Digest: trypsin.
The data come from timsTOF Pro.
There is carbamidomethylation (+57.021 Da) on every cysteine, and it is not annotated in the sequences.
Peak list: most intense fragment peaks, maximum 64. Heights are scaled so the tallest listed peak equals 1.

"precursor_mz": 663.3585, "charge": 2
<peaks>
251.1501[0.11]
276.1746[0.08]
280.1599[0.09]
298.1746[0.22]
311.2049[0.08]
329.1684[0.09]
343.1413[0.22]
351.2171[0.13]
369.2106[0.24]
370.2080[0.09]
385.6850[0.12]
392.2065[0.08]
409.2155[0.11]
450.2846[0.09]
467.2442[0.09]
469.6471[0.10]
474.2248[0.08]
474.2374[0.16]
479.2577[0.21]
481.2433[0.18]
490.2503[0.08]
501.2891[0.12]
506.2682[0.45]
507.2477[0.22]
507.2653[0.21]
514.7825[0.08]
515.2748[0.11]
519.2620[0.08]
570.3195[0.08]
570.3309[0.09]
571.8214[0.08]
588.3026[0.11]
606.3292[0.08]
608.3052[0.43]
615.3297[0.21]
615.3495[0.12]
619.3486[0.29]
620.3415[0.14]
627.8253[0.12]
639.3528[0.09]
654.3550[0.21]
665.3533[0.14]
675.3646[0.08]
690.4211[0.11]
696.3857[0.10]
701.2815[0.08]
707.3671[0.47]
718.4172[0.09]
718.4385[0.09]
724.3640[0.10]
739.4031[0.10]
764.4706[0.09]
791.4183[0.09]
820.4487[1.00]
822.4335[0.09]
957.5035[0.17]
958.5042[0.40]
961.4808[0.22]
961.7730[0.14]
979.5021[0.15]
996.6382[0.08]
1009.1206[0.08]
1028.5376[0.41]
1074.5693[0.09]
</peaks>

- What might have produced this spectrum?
  PSLAHLVTCLSK
Posterior probability: 99%
Close rivals: none found

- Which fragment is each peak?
  - 507.2653: y4
- 608.3052: y5 +T
- 707.3671: y6 +V
- 820.4487: y7 +L
- 957.5035: y8 +H
- 479.2577: y8++
- 1028.5376: y9 +A
- 514.7825: y9++
- 298.1746: b3 +PSL
- 369.2106: b4 +A
- 506.2682: b5 +H
- 619.3486: b6 +L
- 718.4172: b7 +V
- 979.5021: b9 +TC
- 490.2503: b9++
- 606.3292: y11-NH3++
- 280.1599: b3-H2O
- 961.4808: b9-H2O
- 481.2433: b9-H2O++
- 1074.5693: b10-H2O
- 690.4211: a7
- 654.3550: precursor-H2O++
- 251.1501: internal HL
- 409.2155: internal SLAH

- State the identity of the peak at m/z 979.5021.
  The peak at m/z 979.5021 is b9: the first 9 residues (PSLAHLVTC), charge 1+.

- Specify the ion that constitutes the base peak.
  The signal at m/z 820.4487 corresponds to y7, namely the last 7 residues (LVTCLSK), charge 1+.

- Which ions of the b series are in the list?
  b3, b4, b5, b6, b7 and b9.

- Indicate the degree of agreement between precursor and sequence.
  The mass error is -11.2 ppm, as the calculated m/z is 663.3659.